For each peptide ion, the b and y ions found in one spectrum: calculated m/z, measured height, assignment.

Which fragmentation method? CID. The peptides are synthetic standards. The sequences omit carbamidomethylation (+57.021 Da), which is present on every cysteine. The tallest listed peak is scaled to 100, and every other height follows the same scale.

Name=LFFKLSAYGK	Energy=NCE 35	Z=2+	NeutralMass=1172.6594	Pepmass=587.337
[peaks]
204.134, 7 <y2>;
261.160, 27 <b2>;
263.137, 1 <y5^2>;
367.198, 9 <y3>;
383.727, 4 <y7^2>;
404.242, 1 <b7^2>;
408.228, 9 <b3>;
438.235, 10 <y4>;
457.261, 65 <y8^2>;
485.773, 1 <b8^2>;
514.284, 1 <b9^2>;
525.267, 38 <y5>;
530.795, 45 <y9^2>;
536.323, 7 <b4>;
638.351, 76 <y6>;
649.407, 14 <b5>;
736.439, 7 <b6>;
766.446, 45 <y7>;
807.476, 6 <b7>;
913.514, 100 <y8>;
970.540, 12 <b8>;
1027.561, 6 <b9>;
1060.583, 3 <y9>
$$$$

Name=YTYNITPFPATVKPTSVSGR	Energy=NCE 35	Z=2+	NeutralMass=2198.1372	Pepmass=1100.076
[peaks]
319.172, 1 <y3>;
418.241, 1 <y4>;
428.182, 1 <b3>;
505.273, 1 <y5>;
516.296, 1 <y10^2>;
542.225, 3 <b4>;
600.341, 7 <y12^2>;
606.321, 1 <y6>;
655.309, 5 <b5>;
673.875, 2 <y13^2>;
703.373, 44 <y7>;
722.401, 15 <y14^2>;
756.356, 6 <b6>;
772.925, 13 <y15^2>;
797.419, 1 <b14^2>;
829.467, 4 <y16^2>;
831.468, 19 <y8>;
853.409, 1 <b7>;
886.489, 8 <y17^2>;
891.459, 1 <b16^2>;
930.537, 6 <y9>;
968.020, 13 <y18^2>;
984.509, 3 <b18^2>;
1000.477, 4 <b8>;
1013.020, 1 <b19^2>;
1018.544, 3 <y19^2>;
1031.584, 9 <y10>;
1102.621, 1 <y11>;
1168.567, 2 <b10>;
1199.674, 41 <y12>;
1269.615, 1 <b11>;
1346.743, 5 <y13>;
1368.683, 3 <b12>;
1443.795, 100 <y14>;
1496.778, 3 <b13>;
1544.843, 37 <y15>;
1593.831, 1 <b14>;
1657.927, 3 <y16>;
1694.879, 1 <b15>;
1771.970, 1 <y17>;
1781.911, 1 <b16>;
1880.979, 1 <b17>;
1935.033, 1 <y18>;
1968.011, 1 <b18>
$$$$

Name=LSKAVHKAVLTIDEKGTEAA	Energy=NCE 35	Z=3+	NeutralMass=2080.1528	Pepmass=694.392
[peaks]
201.123, 1 <b2>;
250.166, 1 <b5^2>;
290.135, 2 <y3>;
318.695, 1 <b6^2>;
329.218, 4 <b3>;
382.742, 11 <b7^2>;
391.182, 1 <y4>;
400.255, 7 <b4>;
418.261, 17 <b8^2>;
448.204, 3 <y5>;
467.230, 3 <y9^2>;
467.795, 54 <b9^2>;
499.324, 12 <b5>;
524.337, 100 <b10^2>;
574.861, 48 <b11^2>;
576.299, 10 <y6>;
631.403, 78 <b12^2>;
636.383, 26 <b6>;
659.348, 24 <y13^2>;
705.341, 17 <y7>;
723.396, 11 <y14^2>;
753.438, 24 <b14^2>;
764.478, 6 <b7>;
791.925, 16 <y15^2>;
817.485, 25 <b15^2>;
820.368, 77 <y8>;
835.515, 11 <b8>;
841.460, 12 <y16^2>;
876.978, 46 <y17^2>;
896.520, 26 <b17^2>;
933.452, 41 <y9>;
934.583, 34 <b9>;
941.026, 10 <y18^2>;
961.041, 95 <b18^2>;
984.542, 2 <y19^2>;
996.560, 17 <b19^2>;
1034.500, 42 <y10>;
1047.667, 8 <b10>;
1147.584, 24 <y11>;
1148.715, 15 <b11>;
1246.652, 4 <y12>;
1261.799, 1 <b12>;
1317.690, 4 <y13>;
1376.826, 1 <b13>;
1445.785, 1 <y14>
$$$$

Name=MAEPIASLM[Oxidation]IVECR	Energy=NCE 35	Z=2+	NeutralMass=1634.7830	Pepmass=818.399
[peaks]
332.127, 6 <b3>;
335.150, 10 <y2>;
429.180, 2 <b4>;
464.192, 27 <y3>;
542.264, 7 <b5>;
547.770, 1 <y9^2>;
563.261, 15 <y4>;
604.312, 1 <y10^2>;
613.301, 17 <b6>;
652.839, 100 <y11^2>;
676.345, 10 <y5>;
700.333, 5 <b7>;
717.360, 16 <y12^2>;
752.879, 2 <y13^2>;
823.380, 2 <y6>;
936.464, 11 <y7>;
960.453, 6 <b9>;
1023.496, 41 <y8>;
1073.537, 9 <b10>;
1094.533, 27 <y9>;
1172.605, 21 <b11>;
1207.617, 3 <y10>;
1301.648, 6 <b12>;
1304.670, 29 <y11>;
1433.713, 1 <y12>;
1461.679, 4 <b13>;
1504.750, 1 <y13>
$$$$

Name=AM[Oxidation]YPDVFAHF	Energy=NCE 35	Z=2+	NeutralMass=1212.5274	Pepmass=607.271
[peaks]
219.080, 24 <b2>;
303.145, 4 <y2>;
368.177, 1 <y6^2>;
374.182, 4 <y3>;
382.143, 33 <b3>;
416.703, 1 <y7^2>;
479.196, 1 <b4>;
498.235, 17 <y8^2>;
521.251, 17 <y4>;
524.732, 28 <b9^2>;
571.752, 8 <y9^2>;
594.223, 4 <b5>;
620.319, 5 <y5>;
693.291, 13 <b6>;
735.346, 6 <y6>;
832.399, 100 <y7>;
840.360, 3 <b7>;
911.397, 3 <b8>;
995.462, 70 <y8>;
1048.456, 2 <b9>;
1142.498, 1 <y9>
$$$$

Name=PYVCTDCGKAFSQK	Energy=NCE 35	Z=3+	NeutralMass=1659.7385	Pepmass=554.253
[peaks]
255.140, 1 <y4^2>;
261.123, 15 <b2>;
275.171, 1 <y2>;
290.658, 1 <y5^2>;
354.706, 1 <y6^2>;
360.192, 5 <b3>;
362.203, 3 <y3>;
383.216, 1 <y7^2>;
509.272, 4 <y4>;
520.222, 3 <b4>;
520.745, 3 <y9^2>;
541.226, 1 <b9^2>;
571.269, 4 <y10^2>;
576.744, 1 <b10^2>;
580.309, 5 <y5>;
621.270, 1 <b5>;
650.278, 1 <b11^2>;
651.284, 20 <y11^2>;
700.818, 100 <y12^2>;
708.404, 2 <y6>;
736.297, 8 <b6>;
757.824, 2 <b13^2>;
765.425, 2 <y7>;
782.350, 39 <y13^2>;
896.328, 1 <b7>;
925.456, 2 <y8>;
953.349, 1 <b8>;
1040.483, 1 <y9>;
1081.444, 1 <b9>;
1141.531, 1 <y10>;
1152.481, 1 <b10>;
1299.550, 1 <b11>;
1301.561, 1 <y11>;
1400.630, 1 <y12>
$$$$

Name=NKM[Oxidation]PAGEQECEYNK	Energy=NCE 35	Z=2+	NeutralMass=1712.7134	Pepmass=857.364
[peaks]
243.145, 2 <b2>;
261.156, 2 <y2>;
390.181, 14 <b3>;
424.219, 6 <y3>;
436.700, 1 <b8^2>;
485.700, 1 <y7^2>;
550.222, 1 <y8^2>;
553.262, 2 <y4>;
558.270, 3 <b5>;
581.237, 1 <b10^2>;
614.251, 1 <y10^2>;
615.292, 1 <b6>;
662.777, 2 <y11^2>;
713.292, 9 <y5>;
727.290, 3 <b12^2>;
736.295, 15 <y12^2>;
744.334, 5 <b7>;
784.311, 8 <b13^2>;
800.343, 9 <y13^2>;
842.335, 6 <y6>;
872.393, 1 <b8>;
970.393, 8 <y7>;
1001.436, 4 <b9>;
1099.436, 4 <y8>;
1156.458, 16 <y9>;
1161.466, 1 <b10>;
1227.495, 4 <y10>;
1290.509, 8 <b11>;
1324.547, 100 <y11>;
1453.572, 6 <b12>;
1471.583, 16 <y12>;
1567.615, 1 <b13>
$$$$

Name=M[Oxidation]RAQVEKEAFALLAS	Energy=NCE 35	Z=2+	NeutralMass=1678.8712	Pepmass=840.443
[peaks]
290.171, 4 <y3>;
304.144, 2 <b2>;
375.181, 4 <b3>;
403.255, 5 <y4>;
430.226, 1 <b7^2>;
474.292, 3 <y5>;
475.271, 2 <y9^2>;
494.748, 3 <b8^2>;
503.239, 13 <b4>;
530.266, 6 <b9^2>;
589.327, 3 <y11^2>;
602.308, 32 <b5>;
603.800, 11 <b10^2>;
621.361, 6 <y6>;
639.319, 16 <b11^2>;
653.356, 1 <y12^2>;
688.875, 1 <y13^2>;
692.398, 3 <y7>;
695.861, 51 <b12^2>;
731.350, 100 <b6>;
752.403, 48 <b13^2>;
766.925, 2 <y14^2>;
787.922, 98 <b14^2>;
821.440, 1 <y8>;
859.445, 17 <b7>;
949.535, 5 <y9>;
988.488, 22 <b8>;
1059.525, 21 <b9>;
1078.578, 2 <y10>;
1177.646, 1 <y11>;
1206.594, 12 <b10>;
1277.631, 9 <b11>;
1305.705, 1 <y12>;
1376.742, 1 <y13>;
1390.715, 2 <b12>;
1503.799, 1 <b13>;
1532.843, 1 <y14>
$$$$

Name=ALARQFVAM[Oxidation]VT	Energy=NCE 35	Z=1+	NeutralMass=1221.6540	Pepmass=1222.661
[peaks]
412.267, 15 <b4>;
540.325, 5 <b5>;
683.343, 4 <y6>;
687.394, 6 <b6>;
786.462, 10 <b7>;
811.402, 1 <y7>;
857.499, 11 <b8>;
967.503, 1 <y8>;
1004.535, 14 <b9>;
1038.540, 4 <y9>;
1103.603, 100 <b10>;
1151.624, 1 <y10>
$$$$